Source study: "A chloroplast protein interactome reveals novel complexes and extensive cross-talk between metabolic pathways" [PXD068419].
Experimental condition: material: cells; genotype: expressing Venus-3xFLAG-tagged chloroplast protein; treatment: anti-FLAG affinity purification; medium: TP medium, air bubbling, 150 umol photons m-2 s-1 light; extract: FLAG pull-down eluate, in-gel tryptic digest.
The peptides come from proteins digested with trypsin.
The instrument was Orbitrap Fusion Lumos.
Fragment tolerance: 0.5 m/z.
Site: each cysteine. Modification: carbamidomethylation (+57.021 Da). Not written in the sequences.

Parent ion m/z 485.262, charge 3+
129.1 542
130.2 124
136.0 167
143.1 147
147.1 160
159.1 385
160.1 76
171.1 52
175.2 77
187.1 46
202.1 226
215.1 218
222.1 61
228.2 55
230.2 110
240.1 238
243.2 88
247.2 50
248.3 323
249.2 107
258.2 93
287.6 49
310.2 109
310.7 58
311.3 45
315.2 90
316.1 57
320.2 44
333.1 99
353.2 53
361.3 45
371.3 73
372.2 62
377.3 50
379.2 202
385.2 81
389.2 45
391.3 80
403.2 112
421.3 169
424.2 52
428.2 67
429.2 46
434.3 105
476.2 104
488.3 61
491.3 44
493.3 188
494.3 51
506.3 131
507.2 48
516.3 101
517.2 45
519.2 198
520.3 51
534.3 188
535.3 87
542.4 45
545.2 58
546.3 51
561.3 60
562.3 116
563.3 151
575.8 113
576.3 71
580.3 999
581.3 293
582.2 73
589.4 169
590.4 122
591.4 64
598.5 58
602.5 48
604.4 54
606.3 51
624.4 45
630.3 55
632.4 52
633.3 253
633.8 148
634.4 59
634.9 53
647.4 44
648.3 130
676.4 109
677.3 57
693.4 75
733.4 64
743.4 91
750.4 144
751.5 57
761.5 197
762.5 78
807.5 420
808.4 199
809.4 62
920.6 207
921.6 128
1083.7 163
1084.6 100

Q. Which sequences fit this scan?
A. LEKYLGGISNMTK (prob. 99%)

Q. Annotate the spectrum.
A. 129.1 y1-H2O, 136.0 Imm-Y, 147.1 y1, 215.1 a2, 230.2 y2-H2O, 243.2 b2, 248.3 y2, 361.3 y3-H2O, 371.3 b3, 379.2 y3, 476.2 y4-NH3, 493.3 y4, 494.3 y4 13C, 516.3 b4-H2O, 517.2 b4-H2O 13C, 534.3 b4, 535.3 b4 13C, 542.4 y10 2+, 562.3 y5-H2O, 563.3 y5-NH3, 580.3 y5, 581.3 y5 13C, 606.3 y11 2+, 647.4 b5, 693.4 y6, 743.4 b7-H2O, 750.4 y7, 751.5 y7 13C, 761.5 b7, 762.5 b7 13C, 807.5 y8, 808.4 y8 13C, 920.6 y9, 921.6 y9 13C, 1083.7 y10, 1084.6 y10 13C

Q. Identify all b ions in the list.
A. b2, b3, b4, b5 and b7.

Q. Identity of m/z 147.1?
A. The peak at m/z 147.1 is y1: the last residue (K), charge 1+.

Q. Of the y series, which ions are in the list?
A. y1, y2, y3, y4, y5, y6, y7, y8, y9, y10 and y11.

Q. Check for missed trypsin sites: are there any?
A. Missed cleavages: 1; C-terminal to K3.